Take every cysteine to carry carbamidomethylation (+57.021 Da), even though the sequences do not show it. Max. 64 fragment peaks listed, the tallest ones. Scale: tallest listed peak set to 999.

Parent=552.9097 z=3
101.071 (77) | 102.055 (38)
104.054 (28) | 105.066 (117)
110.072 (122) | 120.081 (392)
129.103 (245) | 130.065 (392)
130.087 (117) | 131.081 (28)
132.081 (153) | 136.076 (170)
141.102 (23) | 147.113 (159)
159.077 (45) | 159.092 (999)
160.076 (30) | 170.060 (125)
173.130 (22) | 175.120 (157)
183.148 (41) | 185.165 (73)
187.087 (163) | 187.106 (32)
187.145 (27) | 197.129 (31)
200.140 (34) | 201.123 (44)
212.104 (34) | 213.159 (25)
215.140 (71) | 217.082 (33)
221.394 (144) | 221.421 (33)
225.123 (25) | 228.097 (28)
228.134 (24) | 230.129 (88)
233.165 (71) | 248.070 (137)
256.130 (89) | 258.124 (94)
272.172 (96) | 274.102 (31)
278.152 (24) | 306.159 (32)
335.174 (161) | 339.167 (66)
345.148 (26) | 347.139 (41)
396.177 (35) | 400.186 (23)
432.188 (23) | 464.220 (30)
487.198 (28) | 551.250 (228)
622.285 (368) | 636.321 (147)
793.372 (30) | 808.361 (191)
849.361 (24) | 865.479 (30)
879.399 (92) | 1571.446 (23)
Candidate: SCVSSAWAWASEGMK (very strong)
Modified residues: only the fixed ones | Theoretical neutral mass: 1655.7072 Da | Precursor error: +0.0 ppm | Intensity explained: 50% | Source protein: Nostrin (NOSTRIN, Q8IVI9) | Residues: 66-80 | Organism: Homo sapiens
Peak identities:
101.071 (77) "n/a" | 102.055 (38) "imm(E)"
104.054 (28) "imm(M)" | 105.066 (117) "n/a"
110.072 (122) "n/a" | 120.081 (392) "n/a"
129.103 (245) "y1-H2O" | 130.065 (392) "n/a"
130.087 (117) "y1-NH3" | 131.081 (28) "int(SA-CO)"
132.081 (153) "n/a" | 136.076 (170) "n/a"
141.102 (23) "n/a" | 147.113 (159) "y1"
159.077 (45) "int(SA)" | 159.092 (999) "imm(W)"
160.076 (30) "n/a" | 170.060 (125) "n/a"
173.130 (22) "n/a" | 175.120 (157) "n/a"
183.148 (41) "n/a" | 185.165 (73) "n/a"
187.087 (163) "n/a" | 187.106 (32) "int(VS)"
187.145 (27) "n/a" | 197.129 (31) "n/a"
200.140 (34) "n/a" | 201.123 (44) "n/a"
212.104 (34) "n/a" | 213.159 (25) "n/a"
215.140 (71) "n/a" | 217.082 (33) "int(SE)"
221.394 (144) "n/a" | 221.421 (33) "n/a"
225.123 (25) "n/a" | 228.097 (28) "n/a"
228.134 (24) "n/a" | 230.129 (88) "int(AW-CO)"
233.165 (71) "n/a" | 248.070 (137) "b2"
256.130 (89) "n/a" | 258.124 (94) "int(AW)"
272.172 (96) "n/a" | 274.102 (31) "int(SEG)"
278.152 (24) "y2" | 306.159 (32) "n/a"
335.174 (161) "y3" | 339.167 (66) "n/a"
345.148 (26) "n/a" | 347.139 (41) "b3"
396.177 (35) "y7-NH3++" | 400.186 (23) "n/a"
432.188 (23) "int(SSAW)" | 464.220 (30) "y4"
487.198 (28) "n/a" | 551.250 (228) "y5"
622.285 (368) "y6" | 636.321 (147) "n/a"
793.372 (30) "n/a" | 808.361 (191) "y7"
849.361 (24) "b8" | 865.479 (30) "n/a"
879.399 (92) "y8" | 1571.446 (23) "n/a"

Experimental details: The biological material was derived from Homo sapiens. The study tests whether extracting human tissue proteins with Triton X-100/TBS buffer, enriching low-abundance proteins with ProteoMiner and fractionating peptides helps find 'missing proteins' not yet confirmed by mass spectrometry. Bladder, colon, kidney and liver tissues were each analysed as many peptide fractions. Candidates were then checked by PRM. Recorded for this sample: material: kidney tissue; method: LC-MS/MS, Q Exactive HF. For digestion, trypsin was used. How were the ions fragmented? By HCD.